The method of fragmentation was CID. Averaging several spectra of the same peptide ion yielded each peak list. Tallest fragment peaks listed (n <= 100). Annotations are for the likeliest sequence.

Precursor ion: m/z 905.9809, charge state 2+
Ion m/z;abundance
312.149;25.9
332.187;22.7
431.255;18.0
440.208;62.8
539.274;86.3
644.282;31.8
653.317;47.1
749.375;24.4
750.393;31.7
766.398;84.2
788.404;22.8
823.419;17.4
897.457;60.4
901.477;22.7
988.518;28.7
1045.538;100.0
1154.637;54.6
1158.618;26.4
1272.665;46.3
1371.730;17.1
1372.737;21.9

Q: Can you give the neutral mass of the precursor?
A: 1809.947 Da, where the mass equals 2 times (m/z − 1.00728).

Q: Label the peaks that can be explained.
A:
y3	332.187
y4	431.255
y7	788.404
y8	901.477
y9	988.518
y10	1045.538
y11	1158.618
y12	1272.665
y13	1371.730
y14++	750.393
b3	312.149
b4	440.208
b5	539.274
b6	653.317
b7	766.398
b8	823.419
b7-NH3	749.375
parent-NH3++	897.457
y13 iso1	1372.737

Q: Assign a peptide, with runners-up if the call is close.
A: DPVQVNIGSIDELVANK
Confidence: 99%
Runners-up: n/a